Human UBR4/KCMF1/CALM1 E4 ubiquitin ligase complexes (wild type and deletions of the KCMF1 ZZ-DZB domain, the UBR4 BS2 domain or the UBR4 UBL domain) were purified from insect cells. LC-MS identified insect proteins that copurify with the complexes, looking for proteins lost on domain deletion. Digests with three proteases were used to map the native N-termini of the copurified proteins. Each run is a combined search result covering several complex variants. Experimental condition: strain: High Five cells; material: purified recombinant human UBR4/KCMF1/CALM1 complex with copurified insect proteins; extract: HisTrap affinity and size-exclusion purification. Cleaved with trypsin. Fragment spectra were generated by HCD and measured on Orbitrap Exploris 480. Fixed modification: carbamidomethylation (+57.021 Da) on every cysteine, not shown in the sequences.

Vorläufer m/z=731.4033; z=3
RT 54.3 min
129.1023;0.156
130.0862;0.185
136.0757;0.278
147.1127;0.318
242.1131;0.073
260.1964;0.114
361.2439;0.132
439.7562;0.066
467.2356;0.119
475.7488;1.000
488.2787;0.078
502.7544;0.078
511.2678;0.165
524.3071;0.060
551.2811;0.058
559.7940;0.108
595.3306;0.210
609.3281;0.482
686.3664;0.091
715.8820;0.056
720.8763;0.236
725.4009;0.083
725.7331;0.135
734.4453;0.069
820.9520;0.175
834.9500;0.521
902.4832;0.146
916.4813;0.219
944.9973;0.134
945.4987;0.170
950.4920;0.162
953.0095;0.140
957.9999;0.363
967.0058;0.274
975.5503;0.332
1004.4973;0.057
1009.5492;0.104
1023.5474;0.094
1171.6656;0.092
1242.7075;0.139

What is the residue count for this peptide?
Length: 20 residues.

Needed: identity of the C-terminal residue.
The residue is lysine (K).

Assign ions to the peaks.
147.1127 [y1], 260.1964 [y2], 361.2439 [y3], 524.3071 [y4], 734.4453 [y6], 439.7562 [y8++], 975.5503 [y9], 488.2787 [y9++], 1171.6656 [y11], 1242.7075 [y12], 950.4920 [b8], 475.7488 [b8++], 511.2678 [b9++], 559.7940 [b10++], 609.3281 [b11++], 686.3664 [b13++], 834.9500 [b16++], 916.4813 [b17++], 967.0058 [b18++], 1023.5474 [b19++], 129.1023 [y1-H2O], 130.0862 [y1-NH3], 1009.5492 [y19-H2O++], 467.2356 [b8-NH3++], 1004.4973 [b9-NH3], 502.7544 [b9-NH3++], 551.2811 [b10-NH3++], 720.8763 [b14-H2O++], 957.9999 [b18-H2O++], 725.4009 [prec-H2O+++], 725.7331 [prec-NH3+++], 242.1131 [int(PGS)], 136.0757 [immonium Y]

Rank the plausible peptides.
1) RRGHVTQDAPVPGSPLYTIK (almost certain)